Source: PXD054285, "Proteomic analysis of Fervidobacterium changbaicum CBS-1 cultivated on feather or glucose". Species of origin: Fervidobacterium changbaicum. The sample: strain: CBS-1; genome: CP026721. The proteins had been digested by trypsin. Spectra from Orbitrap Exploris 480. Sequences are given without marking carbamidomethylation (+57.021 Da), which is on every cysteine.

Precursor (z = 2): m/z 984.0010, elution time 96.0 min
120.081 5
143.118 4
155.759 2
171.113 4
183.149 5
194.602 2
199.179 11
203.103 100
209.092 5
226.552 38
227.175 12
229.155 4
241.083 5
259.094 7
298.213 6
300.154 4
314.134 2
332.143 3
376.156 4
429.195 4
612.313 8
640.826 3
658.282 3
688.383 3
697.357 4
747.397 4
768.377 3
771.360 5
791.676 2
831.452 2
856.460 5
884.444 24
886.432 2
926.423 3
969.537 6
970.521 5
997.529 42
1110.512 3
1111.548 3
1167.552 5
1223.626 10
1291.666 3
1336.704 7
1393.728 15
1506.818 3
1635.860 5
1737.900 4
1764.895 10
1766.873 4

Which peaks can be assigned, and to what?
- y2 +PS, 203.103
- y3 +E, 332.143
- y12, 1291.666
- b2 +LL, 227.175
- b3 +A, 298.213
- b7, 747.397
- b8 +H, 884.444
- b9 +L, 997.529
- b11 +PE, 1223.626
- b11^2+, 612.313
- b12 +I, 1336.704
- b13 +G, 1393.728
- b13^2+, 697.357
- b14 +I, 1506.818
- b15 +E, 1635.860
- b16 +E, 1764.895
- y3-H2O, 314.134
- a2, 199.179
- a9, 969.537
- int(IG-CO), 143.118
- int(IG), 171.113
- int(EE-H2O), 241.083
- int(EE), 259.094
- int(EIG), 300.154
- int(GIEE), 429.195
- immonium F, 120.081

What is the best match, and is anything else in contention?
LLAFCAAHLPEIGIEEPS (0.99)

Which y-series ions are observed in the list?
y2, y3 and y12.